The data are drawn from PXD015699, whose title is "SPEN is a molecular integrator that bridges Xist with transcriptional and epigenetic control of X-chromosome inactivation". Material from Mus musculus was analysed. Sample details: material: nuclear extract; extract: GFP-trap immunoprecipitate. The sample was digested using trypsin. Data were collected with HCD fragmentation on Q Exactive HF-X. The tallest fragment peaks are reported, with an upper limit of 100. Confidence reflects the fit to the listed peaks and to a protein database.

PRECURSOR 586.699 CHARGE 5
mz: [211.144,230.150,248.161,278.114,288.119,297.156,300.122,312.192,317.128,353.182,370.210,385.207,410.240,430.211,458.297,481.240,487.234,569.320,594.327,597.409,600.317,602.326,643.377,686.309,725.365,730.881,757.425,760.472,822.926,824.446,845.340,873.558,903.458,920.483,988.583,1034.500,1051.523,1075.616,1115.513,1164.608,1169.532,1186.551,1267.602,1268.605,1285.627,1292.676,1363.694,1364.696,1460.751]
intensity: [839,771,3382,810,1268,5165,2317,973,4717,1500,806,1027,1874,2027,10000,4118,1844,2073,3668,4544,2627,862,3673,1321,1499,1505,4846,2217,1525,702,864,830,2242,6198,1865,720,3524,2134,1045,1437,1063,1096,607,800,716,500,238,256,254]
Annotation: 248.161 y2, 458.297 y4, 643.377 y6, 757.425 y7, 920.483 y8, 1051.523 y9, 1164.608 y10, 1292.676 y11, 1363.694 y12, 1460.751 y13, 730.881 y13++, 822.926 y15++, 317.128 b3, 430.211 b4, 487.234 b5, 600.317 b6, 1115.513 b11, 1186.551 b12, 1285.627 b13, 230.150 y2-H2O, 370.210 y7-H2O++, 903.458 y8-NH3, 1034.500 y9-NH3, 1169.532 b12-NH3, 1267.602 b13-H2O, 211.144 internal PI, 278.114 internal YN, 288.119 internal TDA, 297.156 internal PAQ, 312.192 internal PIT, 353.182 internal PSPA, 410.240 internal PAQI, 481.240 internal PSPAQ, 594.327 internal PSPAQI, 1268.605 b13-H2O isotope, 1364.696 y12 isotope
Candidate: MGQLGLGNQTDAVPSPAQIMYNGQPITK, probability 0.99
Modifications: none
Chemical formula: C126H205N35O41S2
Calculated monoisotopic mass: 2928.4474 Da
Matched intensity: 78%
Bonds covered: 17 of 27
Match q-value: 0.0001
Protein: Protein RCC2 (Rcc2, Q8BK67)
Species: Mus musculus
Residues whose order the peaks leave open: M1-Q3, G7-D11, P14-S15, G23-Q24, P25-I26, T27-K28